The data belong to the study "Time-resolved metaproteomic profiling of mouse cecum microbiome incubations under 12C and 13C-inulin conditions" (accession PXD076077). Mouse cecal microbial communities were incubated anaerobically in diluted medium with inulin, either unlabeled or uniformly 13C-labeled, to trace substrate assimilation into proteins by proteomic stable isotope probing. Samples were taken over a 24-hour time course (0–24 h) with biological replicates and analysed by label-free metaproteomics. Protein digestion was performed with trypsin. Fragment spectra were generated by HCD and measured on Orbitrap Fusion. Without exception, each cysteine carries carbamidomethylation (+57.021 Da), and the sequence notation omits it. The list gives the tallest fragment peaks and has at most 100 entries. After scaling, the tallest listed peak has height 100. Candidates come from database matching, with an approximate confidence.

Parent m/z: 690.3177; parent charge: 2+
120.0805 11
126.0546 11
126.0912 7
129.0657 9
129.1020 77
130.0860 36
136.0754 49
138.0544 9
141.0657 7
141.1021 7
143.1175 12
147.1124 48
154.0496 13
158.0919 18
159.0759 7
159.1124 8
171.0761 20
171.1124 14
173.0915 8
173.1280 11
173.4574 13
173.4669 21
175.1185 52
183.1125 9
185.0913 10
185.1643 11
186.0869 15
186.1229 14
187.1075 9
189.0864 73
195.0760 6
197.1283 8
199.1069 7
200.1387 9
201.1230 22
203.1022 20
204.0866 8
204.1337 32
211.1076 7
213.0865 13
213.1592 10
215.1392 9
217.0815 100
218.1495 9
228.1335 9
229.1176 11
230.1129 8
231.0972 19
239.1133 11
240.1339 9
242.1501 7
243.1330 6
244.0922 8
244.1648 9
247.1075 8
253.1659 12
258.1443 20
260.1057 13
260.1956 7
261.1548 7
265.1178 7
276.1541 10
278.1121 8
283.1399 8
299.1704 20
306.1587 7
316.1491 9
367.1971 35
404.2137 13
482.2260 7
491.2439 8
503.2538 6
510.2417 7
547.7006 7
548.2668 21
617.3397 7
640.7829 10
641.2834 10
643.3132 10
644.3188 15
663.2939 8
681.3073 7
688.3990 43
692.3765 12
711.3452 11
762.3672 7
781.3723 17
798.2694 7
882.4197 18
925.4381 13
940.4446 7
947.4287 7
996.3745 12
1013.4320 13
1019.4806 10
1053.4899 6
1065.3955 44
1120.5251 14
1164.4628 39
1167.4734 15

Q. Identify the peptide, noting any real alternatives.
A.
#1 VCTHTADIDYGK: confident

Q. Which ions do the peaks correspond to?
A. 129.1020 [y1-H2O]; 130.0860 [y1-NH3]; 136.0754 [Imm-Y]; 147.1124 [y1]; 186.1229 [y2-H2O]; 187.1075 [y2-NH3]; 204.1337 [y2]; 260.1057 [b2]; 367.1971 [y3]; 482.2260 [y4]; 510.2417 [y9²⁺]; 640.7829 [y11²⁺]; 641.2834 [y11²⁺+i]; 681.3073 [prec-H2O²⁺]; 781.3723 [y7]; 882.4197 [y8]; 1013.4320 [b9]; 1019.4806 [y9]; 1120.5251 [y10]

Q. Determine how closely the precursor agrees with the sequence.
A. Theory gives m/z 690.3166; the error is then +1.5 ppm.

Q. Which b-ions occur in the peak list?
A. b2 and b9.

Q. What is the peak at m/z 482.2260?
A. Ion: y4. m/z: 482.2260. Corresponds to the last 4 residues (DYGK), charge 1+.